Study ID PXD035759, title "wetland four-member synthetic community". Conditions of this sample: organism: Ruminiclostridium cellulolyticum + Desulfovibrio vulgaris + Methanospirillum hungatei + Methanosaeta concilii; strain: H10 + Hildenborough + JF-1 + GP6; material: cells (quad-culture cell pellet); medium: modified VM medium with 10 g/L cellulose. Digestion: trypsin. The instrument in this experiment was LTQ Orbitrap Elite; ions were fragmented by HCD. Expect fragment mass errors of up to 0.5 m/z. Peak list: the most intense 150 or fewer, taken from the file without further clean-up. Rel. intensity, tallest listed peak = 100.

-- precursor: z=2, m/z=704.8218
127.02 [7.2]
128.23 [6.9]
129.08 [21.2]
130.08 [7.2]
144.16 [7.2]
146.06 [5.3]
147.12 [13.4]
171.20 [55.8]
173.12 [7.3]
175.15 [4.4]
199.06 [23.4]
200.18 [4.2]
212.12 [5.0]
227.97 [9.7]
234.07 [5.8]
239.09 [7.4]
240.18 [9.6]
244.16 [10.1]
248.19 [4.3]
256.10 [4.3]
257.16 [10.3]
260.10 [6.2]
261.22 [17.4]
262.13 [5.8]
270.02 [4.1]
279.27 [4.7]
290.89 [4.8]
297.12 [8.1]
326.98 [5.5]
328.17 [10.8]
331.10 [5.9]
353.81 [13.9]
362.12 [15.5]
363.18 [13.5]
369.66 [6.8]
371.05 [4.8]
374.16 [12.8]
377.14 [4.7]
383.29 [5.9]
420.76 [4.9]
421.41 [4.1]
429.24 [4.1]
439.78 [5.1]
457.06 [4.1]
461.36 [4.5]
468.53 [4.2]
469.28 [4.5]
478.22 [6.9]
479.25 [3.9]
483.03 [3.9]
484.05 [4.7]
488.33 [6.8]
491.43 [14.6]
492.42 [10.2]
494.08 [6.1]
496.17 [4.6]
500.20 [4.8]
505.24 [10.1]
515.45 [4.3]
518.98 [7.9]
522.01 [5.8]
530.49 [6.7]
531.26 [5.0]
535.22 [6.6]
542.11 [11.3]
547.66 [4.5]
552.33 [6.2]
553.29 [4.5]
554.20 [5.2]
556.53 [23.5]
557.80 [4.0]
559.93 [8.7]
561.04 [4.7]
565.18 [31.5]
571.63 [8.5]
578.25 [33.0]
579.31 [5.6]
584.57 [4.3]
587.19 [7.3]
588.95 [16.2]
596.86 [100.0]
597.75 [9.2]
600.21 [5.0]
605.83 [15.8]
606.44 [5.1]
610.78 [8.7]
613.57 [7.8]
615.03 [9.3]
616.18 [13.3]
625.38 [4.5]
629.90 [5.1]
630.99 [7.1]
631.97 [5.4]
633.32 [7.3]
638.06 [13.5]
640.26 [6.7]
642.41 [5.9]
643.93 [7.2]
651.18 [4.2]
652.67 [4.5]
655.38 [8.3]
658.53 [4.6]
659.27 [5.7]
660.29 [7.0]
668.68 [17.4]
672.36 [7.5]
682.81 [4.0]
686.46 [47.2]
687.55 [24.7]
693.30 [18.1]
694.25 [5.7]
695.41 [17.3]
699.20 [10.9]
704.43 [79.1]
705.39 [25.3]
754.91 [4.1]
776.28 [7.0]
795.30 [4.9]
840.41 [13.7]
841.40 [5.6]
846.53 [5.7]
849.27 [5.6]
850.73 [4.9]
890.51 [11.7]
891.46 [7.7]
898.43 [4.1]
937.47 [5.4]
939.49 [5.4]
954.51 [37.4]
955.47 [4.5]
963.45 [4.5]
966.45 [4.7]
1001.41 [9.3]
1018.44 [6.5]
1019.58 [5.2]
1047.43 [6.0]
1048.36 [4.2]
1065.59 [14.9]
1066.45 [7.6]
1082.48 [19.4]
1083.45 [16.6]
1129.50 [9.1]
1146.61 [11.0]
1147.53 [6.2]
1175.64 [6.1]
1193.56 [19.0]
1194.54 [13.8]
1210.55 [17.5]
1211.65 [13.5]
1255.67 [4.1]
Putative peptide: VVQQNM[Oxidation]DSETNK
Certainty: 99%
Theoretical neutral mass: 1407.6300 Da
Precursor error: -0.7 ppm
Bond coverage: 11 of 11
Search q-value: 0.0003
Taxon: Ruminiclostridium cellulolyticum
Neutral mass: 1407.629 Da
Identified fragments: 596.86 y10-H2O++, 171.20 a2+, 954.51 y8+, 578.25 y5+, 199.06 b2+, 129.08 y1-H2O+, 1082.48 y9+, 1193.56 y10-NH3+, 693.30 y6+, 1210.55 y10+, 261.22 y2+, 1083.45 y9+ M+1, 605.83 y10++, 362.12 y3+, 491.43 y4+, 1194.54 y10-NH3+ M+1, 840.41 y7+, 1211.65 y10+ M+1, 147.12 y1+, 244.16 y2-NH3+, 655.38 y11++, 552.33 b5-NH3+, 1047.43 b9+, 694.25 y6+ M+1, 841.40 y7+ M+1, 579.31 y5+ M+1, 955.47 y8+ M+1, 1048.36 b9+ M+1